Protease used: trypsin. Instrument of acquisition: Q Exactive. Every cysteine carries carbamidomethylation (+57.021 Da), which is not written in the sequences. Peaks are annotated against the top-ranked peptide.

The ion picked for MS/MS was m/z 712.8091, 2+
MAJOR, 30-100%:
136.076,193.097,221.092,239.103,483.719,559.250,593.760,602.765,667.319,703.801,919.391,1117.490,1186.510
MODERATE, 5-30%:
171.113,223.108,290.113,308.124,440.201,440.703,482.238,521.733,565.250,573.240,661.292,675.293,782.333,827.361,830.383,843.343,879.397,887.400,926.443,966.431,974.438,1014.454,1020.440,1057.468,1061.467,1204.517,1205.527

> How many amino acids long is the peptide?
Peptide length = 12 residues.

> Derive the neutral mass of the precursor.
Using (m/z − 1.00728) × 2, the mass is 1423.604 Da.

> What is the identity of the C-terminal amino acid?
The residue is glycine (G).

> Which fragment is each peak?
1117.490 -> y9, 136.076 -> imm. Y, 593.760 -> b10(2+), 193.097 -> a2, 559.250 -> y9(2+), 221.092 -> b2, 919.391 -> y7, 1186.510 -> b10, 602.765 -> y10(2+), 239.103 -> y2, 703.801 -> p-18(2+), 1205.527 -> y10 isotope, 1204.517 -> y10, 675.293 -> b11(2+), 1020.440 -> y8, 782.333 -> y6, 308.124 -> b3, 1057.468 -> b9, 290.113 -> b3-18

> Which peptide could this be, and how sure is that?
GYSPTHREEEYG 0.99

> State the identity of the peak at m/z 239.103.
The peak at m/z 239.103 belongs to y2, i.e. the last 2 residues (YG), charge 1+.

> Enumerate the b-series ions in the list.
b2, b3, b9, b10 and b11.

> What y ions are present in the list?
y2, y6, y7, y8, y9 and y10.

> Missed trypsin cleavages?
1 in total, after R7.